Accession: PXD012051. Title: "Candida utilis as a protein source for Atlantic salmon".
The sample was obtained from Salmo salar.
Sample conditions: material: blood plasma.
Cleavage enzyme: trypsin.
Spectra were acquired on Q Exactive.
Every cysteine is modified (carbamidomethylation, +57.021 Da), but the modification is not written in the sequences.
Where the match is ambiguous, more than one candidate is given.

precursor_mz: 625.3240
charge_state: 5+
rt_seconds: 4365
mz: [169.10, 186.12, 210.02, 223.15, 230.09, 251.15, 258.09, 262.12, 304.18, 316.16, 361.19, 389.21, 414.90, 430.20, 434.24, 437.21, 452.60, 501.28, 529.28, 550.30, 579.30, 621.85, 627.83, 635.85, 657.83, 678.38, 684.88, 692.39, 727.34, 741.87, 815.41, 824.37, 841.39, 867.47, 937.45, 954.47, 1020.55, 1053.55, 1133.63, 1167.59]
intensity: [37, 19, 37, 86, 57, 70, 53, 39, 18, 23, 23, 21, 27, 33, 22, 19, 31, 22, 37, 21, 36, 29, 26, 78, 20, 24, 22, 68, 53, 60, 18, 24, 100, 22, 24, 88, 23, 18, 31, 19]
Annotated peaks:
y4	389.21
y8	727.34
y9	841.39
y10	954.47
y12	1167.59
y13++	657.83
y15++	741.87
b2	251.15
b4	437.21
b5	550.30
b8	815.41
b11++	579.30
b12++	635.85
b13++	692.39
y9-NH3	824.37
y10-NH3	937.45
b3-H2O	304.18
a2	223.15
internal PA	169.10
internal PC-CO	230.09
internal PC	258.09
internal FN	262.12
internal PAF	316.16
internal FNV	361.19
internal PAFN	430.20
internal PAFNV	529.28
Best match: HIADLAGHKDVILPCPAFNVINGGSHAGNK [firm]
Modified residues: only the fixed ones
Calculated mass: 3121.5880 Da
Precursor mass error: -1.4 ppm
Bond coverage: 14 of 29
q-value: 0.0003
Neutral mass: 3121.584 Da